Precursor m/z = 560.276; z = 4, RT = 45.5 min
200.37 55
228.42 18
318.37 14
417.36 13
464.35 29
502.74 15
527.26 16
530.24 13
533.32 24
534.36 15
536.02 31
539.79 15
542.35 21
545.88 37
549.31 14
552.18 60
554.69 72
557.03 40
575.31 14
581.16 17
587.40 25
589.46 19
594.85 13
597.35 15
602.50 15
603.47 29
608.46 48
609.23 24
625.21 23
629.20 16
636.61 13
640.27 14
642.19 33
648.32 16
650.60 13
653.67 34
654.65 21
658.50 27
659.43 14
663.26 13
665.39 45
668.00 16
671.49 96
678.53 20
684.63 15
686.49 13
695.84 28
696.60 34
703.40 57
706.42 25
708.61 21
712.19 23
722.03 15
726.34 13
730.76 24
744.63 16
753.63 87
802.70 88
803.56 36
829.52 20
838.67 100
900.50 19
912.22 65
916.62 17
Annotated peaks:
- 417.36: y_3 +IER
- 589.46: y_5 +GD
- 703.40: y_6 +N
- 545.88: y_9(2+) +C(+57.02)KV
- 603.47: y_10(2+) +D
- 695.84: y_12(2+) +GK
- 753.63: y_13(2+) +D
- 536.02: y_14(3+) +V
- 838.67: y_15(2+) +A
- 912.22: y_16(2+) +F
- 642.19: y_17(3+) +T
- 802.70: y_14(2+) or y_7
Candidate peptides:
- NLSTFAVDGKDC(+57.02)KVNGDIER - 99%
Chemical formula: C93H152N28O34S
Matched intensity: 32%
Bonds covered: 11 of 19
Observed mass: 2237.075 Da
Residues the ladder does not order: N1-S3, G9-K10, C12-V14, G16-D17, I18-R20

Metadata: Species: Pogona vitticeps. Cleaved with trypsin. The experiment used Orbitrap Fusion Lumos as its mass spectrometer. Fragment tolerance: 0.5 m/z.